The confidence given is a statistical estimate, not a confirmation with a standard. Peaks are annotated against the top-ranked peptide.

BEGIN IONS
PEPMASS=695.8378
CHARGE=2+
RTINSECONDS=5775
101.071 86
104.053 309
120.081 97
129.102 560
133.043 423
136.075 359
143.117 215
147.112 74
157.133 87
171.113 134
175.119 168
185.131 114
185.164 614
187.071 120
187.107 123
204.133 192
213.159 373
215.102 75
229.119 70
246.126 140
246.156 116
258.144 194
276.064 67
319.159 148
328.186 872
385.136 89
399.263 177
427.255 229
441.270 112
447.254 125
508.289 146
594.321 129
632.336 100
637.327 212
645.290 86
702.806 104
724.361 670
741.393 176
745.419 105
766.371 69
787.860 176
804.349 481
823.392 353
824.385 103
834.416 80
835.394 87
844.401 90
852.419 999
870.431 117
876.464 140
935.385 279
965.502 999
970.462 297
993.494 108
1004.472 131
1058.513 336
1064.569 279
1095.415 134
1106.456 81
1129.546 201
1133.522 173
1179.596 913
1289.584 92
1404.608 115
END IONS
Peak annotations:
120.081: F immonium
136.075: Y immonium
175.119: y1
246.156: y2
258.144: b3
637.327: y5
766.371: y6
823.392: y7
970.462: y8
1133.522: y9
Potential peptides:
  SGIYFGEIYDAR, probable, 90%
Calculated mass: 1389.6565 Da
Precursor error: +3.3 ppm
Explained intensity: 14%
Residues whose order the peaks leave open: S1-I3, I8-D10
Probable second peptide in the scan: AGYKPGDDMC[Carbamidomethyl]LGLDC[Carbamidomethyl]ASTEFFKDGK [z=4] - y1 147.112, y2 204.133, y3 319.159, y4 447.254, y5 594.321, y6 741.393, b8 804.349, y7 870.431, b9 935.385, y9 1058.513, b10 1095.415, y10 1129.546, y11 1289.584, y12 1404.608

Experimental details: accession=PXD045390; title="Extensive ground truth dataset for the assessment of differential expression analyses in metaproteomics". Enzyme: trypsin. Mass spectrometer Orbitrap Exploris 480, fragmentation HCD.